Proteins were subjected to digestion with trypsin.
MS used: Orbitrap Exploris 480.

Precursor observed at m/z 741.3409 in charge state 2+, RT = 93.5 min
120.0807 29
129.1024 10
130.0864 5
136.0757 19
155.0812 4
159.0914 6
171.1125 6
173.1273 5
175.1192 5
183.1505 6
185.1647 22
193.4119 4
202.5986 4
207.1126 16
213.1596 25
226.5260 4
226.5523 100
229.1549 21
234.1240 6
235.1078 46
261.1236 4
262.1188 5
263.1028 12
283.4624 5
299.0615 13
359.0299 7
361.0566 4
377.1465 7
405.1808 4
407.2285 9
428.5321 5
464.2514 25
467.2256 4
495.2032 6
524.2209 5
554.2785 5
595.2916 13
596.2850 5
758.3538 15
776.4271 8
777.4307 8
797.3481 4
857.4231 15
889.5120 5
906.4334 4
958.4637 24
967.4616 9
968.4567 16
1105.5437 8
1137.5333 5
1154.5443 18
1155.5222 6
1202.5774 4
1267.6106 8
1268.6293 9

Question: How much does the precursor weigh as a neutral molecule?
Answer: 1480.667 Da, found by subtracting 1.00728 from the m/z and multiplying the difference by 2.

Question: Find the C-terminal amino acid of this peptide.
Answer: K = lysine.

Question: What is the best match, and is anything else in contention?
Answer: DFNFTVYMGPYK - very strong, 99%

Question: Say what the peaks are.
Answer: 120.0807 -> imm. F, 129.1024 -> y1-H2O, 130.0864 -> y1-NH3, 136.0757 -> imm. Y, 235.1078 -> a2, 263.1028 -> b2, 377.1465 -> b3, 407.2285 -> y3, 464.2514 -> y4, 595.2916 -> y5, 758.3538 -> y6, 857.4231 -> y7, 958.4637 -> y8, 1105.5437 -> y9

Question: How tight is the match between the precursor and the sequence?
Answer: The calculated m/z equals 741.3421; accordingly, the error equals -1.6 ppm.

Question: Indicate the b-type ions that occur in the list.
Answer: b2 and b3.

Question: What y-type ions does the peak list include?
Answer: y3, y4, y5, y6, y7, y8 and y9.